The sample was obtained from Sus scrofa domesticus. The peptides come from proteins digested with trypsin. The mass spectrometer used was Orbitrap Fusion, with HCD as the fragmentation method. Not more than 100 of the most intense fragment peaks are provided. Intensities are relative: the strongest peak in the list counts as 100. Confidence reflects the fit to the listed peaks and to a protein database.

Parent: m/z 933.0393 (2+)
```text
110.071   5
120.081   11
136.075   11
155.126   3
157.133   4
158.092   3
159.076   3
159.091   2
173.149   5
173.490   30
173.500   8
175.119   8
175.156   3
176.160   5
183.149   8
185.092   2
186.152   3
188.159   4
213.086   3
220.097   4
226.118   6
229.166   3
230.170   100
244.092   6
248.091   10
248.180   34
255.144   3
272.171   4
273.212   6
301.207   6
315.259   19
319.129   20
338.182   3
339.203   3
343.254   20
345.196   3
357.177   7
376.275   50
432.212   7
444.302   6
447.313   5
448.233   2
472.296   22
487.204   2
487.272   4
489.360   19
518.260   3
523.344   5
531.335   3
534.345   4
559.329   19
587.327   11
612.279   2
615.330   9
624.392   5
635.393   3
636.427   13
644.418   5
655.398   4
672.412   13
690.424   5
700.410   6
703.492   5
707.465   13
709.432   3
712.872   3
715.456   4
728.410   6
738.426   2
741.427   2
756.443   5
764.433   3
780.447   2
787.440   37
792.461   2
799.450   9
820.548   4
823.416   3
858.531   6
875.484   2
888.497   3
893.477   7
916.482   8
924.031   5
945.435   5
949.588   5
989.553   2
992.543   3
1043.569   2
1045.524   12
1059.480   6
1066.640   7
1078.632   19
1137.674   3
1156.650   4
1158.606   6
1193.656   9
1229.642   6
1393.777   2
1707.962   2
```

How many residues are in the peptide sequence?
12 residues in total.

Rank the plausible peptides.
(+229.16)-IESLN(+0.98)EEIAFLK(+229.16) 0.90; (+229.16)-IESLN(+0.98)EELAFLK(+229.16) 0.10
These differ only by I and L, which have the same mass.

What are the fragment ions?
y1 = 376.275 | y2 = 489.360 | y3 = 636.427 | y4 = 707.465 | y5 = 820.548 | y6 = 949.588 | y7 = 1078.632 | y8 = 1193.656 | y10 = 1393.777 | b1 = 343.254 | b2 = 472.296 | b3 = 559.329 | b4 = 672.412 | b5 = 787.440 | b6 = 916.482 | b7 = 1045.524 | b8 = 1158.606 | b9 = 1229.642 | a1 = 315.259 | a2 = 444.302 | a3 = 531.335 | a4 = 644.418 | precursor-H2O++ = 924.031 | internal LN(+0.98)EE = 487.204 | imm(F) = 120.081 | whole tag = 230.170

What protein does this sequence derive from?
Desmin (DES, P02540), residues 230 to 241; number of other genes with the same peptide: 5.